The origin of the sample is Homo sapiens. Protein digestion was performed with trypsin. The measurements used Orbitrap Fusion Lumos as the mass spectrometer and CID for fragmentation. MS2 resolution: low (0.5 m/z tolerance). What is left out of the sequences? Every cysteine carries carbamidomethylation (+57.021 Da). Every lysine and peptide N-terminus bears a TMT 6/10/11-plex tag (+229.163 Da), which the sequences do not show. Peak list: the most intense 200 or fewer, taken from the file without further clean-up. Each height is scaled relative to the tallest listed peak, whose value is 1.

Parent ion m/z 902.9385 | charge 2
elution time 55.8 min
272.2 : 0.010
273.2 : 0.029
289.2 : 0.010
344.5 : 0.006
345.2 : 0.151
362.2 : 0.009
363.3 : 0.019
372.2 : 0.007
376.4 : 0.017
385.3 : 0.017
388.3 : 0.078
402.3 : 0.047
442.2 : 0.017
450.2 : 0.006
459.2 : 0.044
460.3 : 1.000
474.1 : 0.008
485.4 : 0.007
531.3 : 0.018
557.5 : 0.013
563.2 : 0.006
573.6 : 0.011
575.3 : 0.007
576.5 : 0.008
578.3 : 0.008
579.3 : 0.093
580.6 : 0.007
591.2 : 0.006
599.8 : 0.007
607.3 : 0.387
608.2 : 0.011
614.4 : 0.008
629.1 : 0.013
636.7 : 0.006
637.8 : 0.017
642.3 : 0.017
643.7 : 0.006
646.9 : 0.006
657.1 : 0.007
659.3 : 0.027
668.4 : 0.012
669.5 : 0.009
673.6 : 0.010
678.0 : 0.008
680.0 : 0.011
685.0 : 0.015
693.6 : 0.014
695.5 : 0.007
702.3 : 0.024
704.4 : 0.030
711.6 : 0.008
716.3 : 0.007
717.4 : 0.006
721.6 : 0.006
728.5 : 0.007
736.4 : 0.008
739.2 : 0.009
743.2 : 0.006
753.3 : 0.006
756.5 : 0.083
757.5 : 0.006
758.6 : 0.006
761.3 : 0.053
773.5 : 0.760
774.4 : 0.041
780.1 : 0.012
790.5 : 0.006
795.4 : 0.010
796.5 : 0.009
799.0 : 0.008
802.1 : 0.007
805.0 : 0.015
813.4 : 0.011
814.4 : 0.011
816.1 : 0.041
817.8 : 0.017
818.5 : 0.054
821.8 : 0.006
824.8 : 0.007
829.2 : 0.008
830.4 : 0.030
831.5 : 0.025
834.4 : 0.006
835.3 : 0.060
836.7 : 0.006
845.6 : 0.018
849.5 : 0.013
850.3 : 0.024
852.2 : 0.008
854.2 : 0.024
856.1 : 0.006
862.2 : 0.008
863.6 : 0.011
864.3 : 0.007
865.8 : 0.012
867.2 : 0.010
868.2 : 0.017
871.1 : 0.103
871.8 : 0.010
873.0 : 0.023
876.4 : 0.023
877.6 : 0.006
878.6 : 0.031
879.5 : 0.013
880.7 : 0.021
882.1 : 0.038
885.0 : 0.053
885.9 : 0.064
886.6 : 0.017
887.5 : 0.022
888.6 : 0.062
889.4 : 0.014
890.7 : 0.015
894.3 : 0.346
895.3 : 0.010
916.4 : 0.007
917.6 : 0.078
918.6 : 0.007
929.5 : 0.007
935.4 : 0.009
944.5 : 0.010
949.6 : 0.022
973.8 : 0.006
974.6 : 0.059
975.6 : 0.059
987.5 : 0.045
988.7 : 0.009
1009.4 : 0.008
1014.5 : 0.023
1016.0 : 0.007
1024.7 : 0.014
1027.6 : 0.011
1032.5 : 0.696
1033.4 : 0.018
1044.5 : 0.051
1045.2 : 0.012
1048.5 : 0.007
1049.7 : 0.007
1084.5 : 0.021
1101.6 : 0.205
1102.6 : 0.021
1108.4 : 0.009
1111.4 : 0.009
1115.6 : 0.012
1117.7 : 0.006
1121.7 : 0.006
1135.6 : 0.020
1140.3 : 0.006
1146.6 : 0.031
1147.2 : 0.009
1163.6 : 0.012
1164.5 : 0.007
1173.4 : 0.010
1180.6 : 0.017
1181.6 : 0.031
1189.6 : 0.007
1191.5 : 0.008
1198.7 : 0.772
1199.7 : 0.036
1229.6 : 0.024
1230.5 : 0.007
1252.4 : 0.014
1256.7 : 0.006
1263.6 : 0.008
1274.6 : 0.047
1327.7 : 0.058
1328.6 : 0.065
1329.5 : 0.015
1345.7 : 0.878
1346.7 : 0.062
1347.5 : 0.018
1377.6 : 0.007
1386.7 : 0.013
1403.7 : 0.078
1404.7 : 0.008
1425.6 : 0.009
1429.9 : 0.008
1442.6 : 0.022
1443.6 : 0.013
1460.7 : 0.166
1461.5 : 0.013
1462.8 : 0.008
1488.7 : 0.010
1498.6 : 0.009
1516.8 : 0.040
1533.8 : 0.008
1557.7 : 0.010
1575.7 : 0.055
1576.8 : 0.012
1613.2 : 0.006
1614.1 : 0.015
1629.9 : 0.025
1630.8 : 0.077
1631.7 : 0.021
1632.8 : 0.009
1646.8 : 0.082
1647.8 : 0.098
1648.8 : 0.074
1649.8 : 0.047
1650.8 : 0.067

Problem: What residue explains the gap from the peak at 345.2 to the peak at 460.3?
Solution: Peak-to-peak difference 115.1; matches aspartate (D), residue mass 115.0.

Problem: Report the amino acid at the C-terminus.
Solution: Arginine [R].

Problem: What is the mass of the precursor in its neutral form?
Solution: It comes to 1803.862 Da, via (m/z − 1.00728) × 2.

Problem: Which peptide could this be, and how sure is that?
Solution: DDFPGGVDNQELNR (0.99)

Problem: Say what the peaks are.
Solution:
y(3)	402.3
y(5)	659.3
y(6)	773.5
y(7)	888.6
y(8)	987.5
y(9)	1044.5
y(10)	1101.6
y(11)	1198.7
y(12)	1345.7
y(13)	1460.7
b(1)	345.2
b(2)	460.3
b(3)	607.3
b(4)	704.4
b(5)	761.3
b(6)	818.5
b(7)	917.6
b(8)	1032.5
b(9)	1146.6
b(10)	1274.6
b(11)	1403.7
b(12)	1516.8
b(13)	1630.8
y(6)-NH3	756.5
y(10)-NH3	1084.5
y(11)-NH3	1181.6
y(12)-H2O	1327.7
y(12)-NH3	1328.6
y(13)-H2O	1442.6
b(8)-H2O	1014.5
a(3)	579.3
precursor-H2O++	894.3
b(3) M+1	608.2
y(6)-NH3 M+1	757.5
y(6) M+1	774.4
y(7) M+1	889.4
b(7) M+1	918.6
y(8) M+1	988.7
b(8) M+1	1033.4
y(10) M+1	1102.6
y(11) M+1	1199.7
y(12)-NH3 M+1	1329.5
y(12) M+1	1346.7
b(11) M+1	1404.7
y(13)-H2O M+1	1443.6
b(13) M+1	1631.7